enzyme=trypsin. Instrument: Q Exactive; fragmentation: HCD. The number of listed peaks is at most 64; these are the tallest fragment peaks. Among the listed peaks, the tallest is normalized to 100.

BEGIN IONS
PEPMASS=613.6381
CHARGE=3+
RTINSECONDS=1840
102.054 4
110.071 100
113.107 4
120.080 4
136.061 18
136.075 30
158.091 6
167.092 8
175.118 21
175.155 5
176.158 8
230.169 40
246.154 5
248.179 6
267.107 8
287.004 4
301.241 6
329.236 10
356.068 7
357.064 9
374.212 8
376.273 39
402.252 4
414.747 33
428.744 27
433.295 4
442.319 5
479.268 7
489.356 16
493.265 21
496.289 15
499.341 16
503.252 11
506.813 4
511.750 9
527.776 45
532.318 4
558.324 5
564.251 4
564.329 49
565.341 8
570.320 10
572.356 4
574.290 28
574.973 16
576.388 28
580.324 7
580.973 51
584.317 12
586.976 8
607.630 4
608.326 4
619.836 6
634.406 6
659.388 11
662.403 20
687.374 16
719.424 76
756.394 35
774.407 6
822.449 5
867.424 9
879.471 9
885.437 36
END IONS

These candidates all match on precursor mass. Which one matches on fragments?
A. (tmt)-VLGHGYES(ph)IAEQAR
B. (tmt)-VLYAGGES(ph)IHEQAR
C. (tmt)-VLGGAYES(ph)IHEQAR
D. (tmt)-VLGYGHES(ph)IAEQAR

D, peptide (tmt)-VLGYGHES(ph)IAEQAR.

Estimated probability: 0.99
Fragment ions: {"y_1+": 175.118, "y_2+": 246.154, "y_3+": 374.212, "y_4+": 503.252, "y_5+": 574.290, "y_6+": 687.374, "b_1+": 329.236, "b_2+": 442.319, "b_3+": 499.341, "b_4+": 662.403, "b_5+": 719.424, "b_6++": 428.744, "b_7++": 493.265, "y_1-NH3+": 158.091, "y_7-H3PO4+": 756.394, "y_8-H3PO4+": 885.437, "y_9-H3PO4++": 511.750, "b_8-H3PO4++": 527.776, "b_9-H3PO4++": 584.317, "b_10-H3PO4++": 619.836, "a_1+": 301.241, "a_4+": 634.406, "precursor-H3PO4+++": 580.973, "precursor-H2O+++": 607.630, "internal HE": 267.107, "imm(E)": 102.054, "imm(H)": 110.071, "imm(Y)": 136.075, "cleaved tag": 230.169}